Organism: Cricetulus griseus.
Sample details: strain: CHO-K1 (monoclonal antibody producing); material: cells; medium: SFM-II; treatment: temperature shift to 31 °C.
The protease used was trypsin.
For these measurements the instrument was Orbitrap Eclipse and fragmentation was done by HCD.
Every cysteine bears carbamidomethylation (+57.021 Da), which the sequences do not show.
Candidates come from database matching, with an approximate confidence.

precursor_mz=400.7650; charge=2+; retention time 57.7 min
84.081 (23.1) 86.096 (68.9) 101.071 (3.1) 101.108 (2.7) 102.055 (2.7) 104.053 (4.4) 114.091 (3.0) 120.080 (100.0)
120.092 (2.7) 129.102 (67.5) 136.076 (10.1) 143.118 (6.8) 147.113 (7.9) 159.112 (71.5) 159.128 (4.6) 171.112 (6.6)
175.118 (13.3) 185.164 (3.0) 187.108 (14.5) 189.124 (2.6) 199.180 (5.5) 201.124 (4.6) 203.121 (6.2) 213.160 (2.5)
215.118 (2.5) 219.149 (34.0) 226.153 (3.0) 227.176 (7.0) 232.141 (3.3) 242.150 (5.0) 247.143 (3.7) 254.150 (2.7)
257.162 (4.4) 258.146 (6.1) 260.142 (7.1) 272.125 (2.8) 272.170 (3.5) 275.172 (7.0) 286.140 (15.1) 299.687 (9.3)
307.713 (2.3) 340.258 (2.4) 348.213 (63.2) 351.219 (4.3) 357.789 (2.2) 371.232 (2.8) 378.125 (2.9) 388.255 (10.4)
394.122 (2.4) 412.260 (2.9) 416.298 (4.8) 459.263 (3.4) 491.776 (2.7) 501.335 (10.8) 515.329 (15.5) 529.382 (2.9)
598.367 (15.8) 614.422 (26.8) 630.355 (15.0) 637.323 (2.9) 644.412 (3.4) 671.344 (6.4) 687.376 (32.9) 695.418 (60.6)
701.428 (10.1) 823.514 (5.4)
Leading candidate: SVLLLQK
Probability correct: 95%
PTMs: none | Formula: C37H69N9O10 | Precursor error: -1.6 ppm | Share of listed intensity explained: 38% | Backbone bonds with an ion: 5 of 6 | Order not shown by the fragments: S1-V2
Marked peaks:
147.113 → y1
275.172 → y2
388.255 → y3
501.335 → y4
614.422 → y5
307.713 → y5++
187.108 → b2
129.102 → y1-H2O
257.162 → y2-H2O
258.146 → y2-NH3
371.232 → y3-NH3
159.112 → a2
340.258 → internal LLL
84.081 → imm(K-NH3)
86.096 → imm(L/I)
101.071 → imm(Q)
101.108 → imm(K)
Probably co-isolated: LGDLGLGR [z=2] - b2 171.112, y1 175.118, y2 232.141, b3 286.140, y5 515.329, y6 630.355, y7 687.376